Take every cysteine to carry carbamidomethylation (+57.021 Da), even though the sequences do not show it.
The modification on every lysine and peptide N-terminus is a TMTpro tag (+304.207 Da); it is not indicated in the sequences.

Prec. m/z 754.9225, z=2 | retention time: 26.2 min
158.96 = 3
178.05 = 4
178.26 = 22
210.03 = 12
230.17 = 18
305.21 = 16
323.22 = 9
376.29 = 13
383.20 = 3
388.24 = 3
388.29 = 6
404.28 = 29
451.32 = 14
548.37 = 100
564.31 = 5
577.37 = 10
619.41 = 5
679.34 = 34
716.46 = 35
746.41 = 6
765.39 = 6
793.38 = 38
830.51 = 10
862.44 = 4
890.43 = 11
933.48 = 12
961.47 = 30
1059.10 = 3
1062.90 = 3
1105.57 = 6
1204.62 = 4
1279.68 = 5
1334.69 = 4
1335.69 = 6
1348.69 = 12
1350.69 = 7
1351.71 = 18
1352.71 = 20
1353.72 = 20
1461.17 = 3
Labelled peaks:
305.21: whole tag
376.29: a1
404.28: b1
451.32: y1
548.37: y2
564.31: b2
619.41: y3
679.34: b3
716.46: y4
746.41: precursor-NH3 2+
765.39: a4
793.38: b4
830.51: y5
862.44: a5
890.43: b5
933.48: a6
961.47: b6
1105.57: y7
Call: VCDNPAPK, probability 99%
Modified residues: only the fixed ones
Chemical formula: C53[13C]14H111N13[15N]4O19S
Precursor mass error: -0.6 ppm
Matched intensity: 65%
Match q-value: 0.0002
Protein match: Properdin (Cfp, P11680)
Observed mass: 1507.830 Da
Order not shown by the fragments: none

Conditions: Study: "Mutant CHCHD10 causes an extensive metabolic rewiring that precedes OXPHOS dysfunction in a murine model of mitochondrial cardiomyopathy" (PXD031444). The sample comes from Mus musculus. Sample conditions: material: heart. Digestion enzyme: trypsin. Acquisition: HCD on Orbitrap Fusion Lumos.